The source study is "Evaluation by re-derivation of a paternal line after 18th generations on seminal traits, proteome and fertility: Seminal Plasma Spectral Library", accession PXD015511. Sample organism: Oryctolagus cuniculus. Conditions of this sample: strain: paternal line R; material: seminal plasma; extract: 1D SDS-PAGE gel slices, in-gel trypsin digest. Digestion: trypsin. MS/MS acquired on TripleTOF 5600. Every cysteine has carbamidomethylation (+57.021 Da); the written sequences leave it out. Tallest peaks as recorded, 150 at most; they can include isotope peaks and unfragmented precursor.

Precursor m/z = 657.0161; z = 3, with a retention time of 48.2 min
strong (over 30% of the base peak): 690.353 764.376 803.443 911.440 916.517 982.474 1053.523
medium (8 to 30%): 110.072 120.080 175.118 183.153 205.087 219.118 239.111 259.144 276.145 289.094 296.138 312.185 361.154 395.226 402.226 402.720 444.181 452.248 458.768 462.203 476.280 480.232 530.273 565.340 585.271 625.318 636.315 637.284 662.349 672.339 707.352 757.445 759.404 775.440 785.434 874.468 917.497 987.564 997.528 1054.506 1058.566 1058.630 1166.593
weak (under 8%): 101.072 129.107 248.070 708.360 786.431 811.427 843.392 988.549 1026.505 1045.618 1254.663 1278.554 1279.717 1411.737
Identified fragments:
175.118  y1 +R
476.280  y4 +SLT
636.315  y5 +C
707.352  y6 +A
764.376  y7 +G
911.440  y8 +F
982.474  y9 +A
1053.523  y10 +A
1166.593  y11 +L
239.111  b2 +TH
296.138  b3 +G
690.353  b7
803.443  b8 +L
402.226  b8^2
916.517  b9 +L
458.768  b9^2
987.564  b10 +A
259.144  y2-17
462.203  b5-18
672.339  b7-18
785.434  b8-18
248.070  internal-CS
361.154  internal-CSL
110.072  immonium H
120.080  immonium F
708.360  y6 isotope
786.431  b8-18 isotope
Proposed peptide: THGPSPLLLAAFGACSLTR (prob. 0.99)
Mods: only the fixed ones; Formula: C87H141N25O25S; Theoretical neutral mass: 1968.0251 Da; Mass error: +0.7 ppm; Intensity explained: 68%; Backbone bonds with an ion: 12 of 18; Neutral mass: 1968.026 Da; Order taken from the database: T1-H2, P4-L7, S16-T18